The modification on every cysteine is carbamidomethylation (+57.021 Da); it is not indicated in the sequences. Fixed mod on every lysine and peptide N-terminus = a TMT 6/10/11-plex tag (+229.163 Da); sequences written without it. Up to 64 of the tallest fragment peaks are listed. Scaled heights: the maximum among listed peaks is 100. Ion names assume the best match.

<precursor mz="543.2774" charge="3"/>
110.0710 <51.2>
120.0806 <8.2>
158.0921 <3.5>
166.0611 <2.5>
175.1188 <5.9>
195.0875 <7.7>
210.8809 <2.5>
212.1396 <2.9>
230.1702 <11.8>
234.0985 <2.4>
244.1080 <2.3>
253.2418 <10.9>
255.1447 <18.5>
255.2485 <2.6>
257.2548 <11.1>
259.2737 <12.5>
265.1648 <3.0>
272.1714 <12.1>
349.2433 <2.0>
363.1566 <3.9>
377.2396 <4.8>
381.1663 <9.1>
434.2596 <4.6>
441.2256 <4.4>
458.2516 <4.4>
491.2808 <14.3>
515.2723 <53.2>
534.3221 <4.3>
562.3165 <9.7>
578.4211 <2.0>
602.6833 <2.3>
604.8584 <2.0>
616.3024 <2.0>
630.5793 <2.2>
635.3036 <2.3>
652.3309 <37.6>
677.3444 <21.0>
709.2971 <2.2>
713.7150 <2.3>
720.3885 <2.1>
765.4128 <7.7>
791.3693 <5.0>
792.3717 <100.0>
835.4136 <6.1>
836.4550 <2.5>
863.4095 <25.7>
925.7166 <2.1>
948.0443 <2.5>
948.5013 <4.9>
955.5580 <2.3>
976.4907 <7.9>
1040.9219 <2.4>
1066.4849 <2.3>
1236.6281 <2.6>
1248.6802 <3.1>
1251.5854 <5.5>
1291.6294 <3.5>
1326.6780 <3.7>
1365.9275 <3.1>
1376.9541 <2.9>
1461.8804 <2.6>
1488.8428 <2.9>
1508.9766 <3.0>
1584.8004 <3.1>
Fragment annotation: {"175.1188": "y(1)", "272.1714": "y(2)", "458.2516": "y(3)", "515.2723": "y(4)", "652.3309": "y(5)", "765.4128": "y(6)", "836.4550": "y(7)", "1251.5854": "y(12)", "377.2396": "b(1)", "434.2596": "b(2)", "491.2808": "b(3)", "562.3165": "b(4)", "677.3444": "b(5)", "792.3717": "b(6)", "863.4095": "b(7)", "976.4907": "b(8)", "158.0921": "y(1)-NH3", "255.1447": "y(2)-NH3", "441.2256": "y(3)-NH3", "635.3036": "y(5)-NH3", "349.2433": "a(1)", "534.3221": "a(4)", "835.4136": "a(7)", "948.5013": "a(8)", "195.0875": "internal HG", "244.1080": "internal GW", "381.1663": "internal HGW", "110.0710": "imm(H)", "120.0806": "imm(F)", "230.1702": "intact tag"}
What it could be: {"FGGADDALHGWPR": "99%"}
PTMs: only the fixed ones
Calculated monoisotopic mass: 1626.8106 Da
Precursor mass error: -0.1 ppm
Matched intensity: 79%
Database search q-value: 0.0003
From protein: Cilia- and flagella-associated protein 77 (MGAL_10B044027, A0A8B6F8W6)
Position in protein: 62-74
Observed mass: 1626.810 Da
Stretches of unproven order: none

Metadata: Origin (species): Mytilus galloprovincialis. Experimental condition: run type: fraction series; material: gills; mixed conditions: control, solvent control (acetone) and TDCPP 10 µg/L at 7 and 28 days; extract: high pH reversed-phase peptide fraction; fraction: fraction 5. The protein sample was treated with trypsin for digestion. Acquisition instrument: LTQ Orbitrap Elite.